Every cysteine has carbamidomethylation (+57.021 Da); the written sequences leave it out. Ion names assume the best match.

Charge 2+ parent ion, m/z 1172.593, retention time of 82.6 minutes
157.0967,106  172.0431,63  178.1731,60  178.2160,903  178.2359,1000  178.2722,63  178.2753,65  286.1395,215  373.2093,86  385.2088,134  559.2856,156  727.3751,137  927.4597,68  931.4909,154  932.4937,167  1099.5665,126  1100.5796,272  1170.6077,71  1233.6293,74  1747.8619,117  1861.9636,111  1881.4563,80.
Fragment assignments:
| m/z | ion |
|---|---|
| 157.0967 | b2 |
| 286.1395 | b3 |
| 373.2093 | y3 |
| 385.2088 | b4 |
| 559.2856 | PFEGK internal |
| 931.4909 | y8 |
| 932.4937 | y8 isotope |
| 1099.5665 | y10 |
| 1170.6077 | y11 |
Proposed sequence: GVEVVNSGGFEVAPAPFEGKPEK, probable
Modifications: none
Molecular formula: C106H162N26O34
Calculated monoisotopic mass: 2343.1747 Da
Intensity explained: 29%
Measured neutral mass: 2343.171 Da

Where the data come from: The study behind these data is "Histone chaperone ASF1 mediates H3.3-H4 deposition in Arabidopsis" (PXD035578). Sample origin: Arabidopsis thaliana. Sample details: strain: Col-0; method: IP-MS, 140 min gradient, Orbitrap. Digested with trypsin. The technique used to fragment the peptides was HCD.